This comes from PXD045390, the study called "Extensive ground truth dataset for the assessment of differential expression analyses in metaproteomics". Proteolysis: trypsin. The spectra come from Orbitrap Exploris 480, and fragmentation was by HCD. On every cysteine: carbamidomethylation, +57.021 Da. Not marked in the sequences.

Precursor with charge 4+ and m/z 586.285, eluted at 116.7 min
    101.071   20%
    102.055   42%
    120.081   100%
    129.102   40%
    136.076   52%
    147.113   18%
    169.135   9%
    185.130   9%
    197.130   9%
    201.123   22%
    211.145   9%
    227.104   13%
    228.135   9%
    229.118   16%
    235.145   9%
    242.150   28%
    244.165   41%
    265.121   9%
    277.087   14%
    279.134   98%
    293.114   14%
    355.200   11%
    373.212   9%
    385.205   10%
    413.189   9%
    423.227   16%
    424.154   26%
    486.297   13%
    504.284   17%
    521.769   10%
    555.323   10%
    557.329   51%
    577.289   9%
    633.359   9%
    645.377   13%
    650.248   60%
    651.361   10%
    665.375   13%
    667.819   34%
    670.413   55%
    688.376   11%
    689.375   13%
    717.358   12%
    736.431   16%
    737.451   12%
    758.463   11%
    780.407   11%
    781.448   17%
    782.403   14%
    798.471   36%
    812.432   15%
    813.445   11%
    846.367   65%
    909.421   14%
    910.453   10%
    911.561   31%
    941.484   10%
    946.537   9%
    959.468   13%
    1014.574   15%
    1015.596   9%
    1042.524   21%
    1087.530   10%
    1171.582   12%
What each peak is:
147.113 y1+
665.375 y5+
812.432 y6+
941.484 y7+
1042.524 y8+
521.769 y8++
667.819 y10++
717.358 y11++
504.284 b4+
651.361 b5+
780.407 b6+
909.421 b7+
1171.582 b9+
129.102 y1-H2O+
577.289 b9-H2O++
101.071 Imm-Q
102.055 Imm-E
120.081 Imm-F
136.076 Imm-Y
Sequence: FKDIFEEVYETEFKDQFK
Chance of being right: 99%
Calculated mass: 2341.1154 Da
Share of listed intensity explained: 34%
Cleavages seen: 11 of 17
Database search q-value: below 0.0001
Measured neutral mass: 2341.111 Da
Stretches of unproven order: F1-I4, K14-F17
Likely interfering peptide: M[+15.9949]EFPEPVIQIAIEPK/3 at m/z 586.31, with y2+ 244.165, b2+ 277.087, y3+ 373.212, y4+ 486.297, y8+ 911.561, b8+ 959.468, b9+ 1087.530